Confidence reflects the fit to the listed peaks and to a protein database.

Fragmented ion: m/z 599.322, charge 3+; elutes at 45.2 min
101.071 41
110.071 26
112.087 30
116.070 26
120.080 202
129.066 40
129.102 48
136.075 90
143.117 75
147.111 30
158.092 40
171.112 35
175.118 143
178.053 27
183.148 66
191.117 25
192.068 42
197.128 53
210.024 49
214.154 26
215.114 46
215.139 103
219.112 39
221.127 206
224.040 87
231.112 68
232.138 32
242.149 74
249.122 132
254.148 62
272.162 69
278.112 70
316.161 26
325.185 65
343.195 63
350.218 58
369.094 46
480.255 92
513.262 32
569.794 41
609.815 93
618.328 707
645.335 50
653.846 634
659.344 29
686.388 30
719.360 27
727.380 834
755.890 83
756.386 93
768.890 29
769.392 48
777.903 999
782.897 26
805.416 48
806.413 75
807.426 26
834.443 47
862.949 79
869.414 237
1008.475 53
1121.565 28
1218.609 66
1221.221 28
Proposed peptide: AGITFAPIRPYEFTGR
Match confidence: 99%
Next best: nothing close
Explained intensity: 83%; Bonds covered: 12 of 15; Measured neutral mass: 1794.944 Da
Marked peaks: a2 at 101.071 | Imm-R-NH3 at 112.087 | Imm-F at 120.080 | b2 at 129.066 | Imm-Y at 136.075 | int(GI-CO) at 143.117 | y1-NH3 at 158.092 | int(GI) at 171.112 | y1 at 175.118 | int(FA-CO) at 191.117 | int(IT-H2O) at 197.128 | a3 at 214.154 | y2-NH3 at 215.114 | int(IT) at 215.139 | int(FA) at 219.112 | int(TF-CO) at 221.127 | int(TF-H2O) at 231.112 | y2 at 232.138 | b3 at 242.149 | int(TF) at 249.122 | y3-NH3 at 316.161 | b4-H2O at 325.185 | b4 at 343.195 | y4 at 480.255 | y8²⁺ at 513.262 | y9²⁺ at 569.794 | y10-NH3²⁺ at 609.815 | y10²⁺ at 618.328 | y11-NH3²⁺ at 645.335 | y11²⁺ at 653.846 | y12²⁺ at 727.380 | y13-H2O²⁺ at 768.890 | y13-NH3²⁺ at 769.392 | y13²⁺ at 777.903 | b14²⁺ at 782.897 | y14²⁺ at 834.443 | y15²⁺ at 862.949 | y7 at 869.414 | y8-NH3 at 1008.475 | y9-NH3 at 1121.565 | y10-NH3 at 1218.609

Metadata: Digestion protease: trypsin. Measured on Q Exactive HF.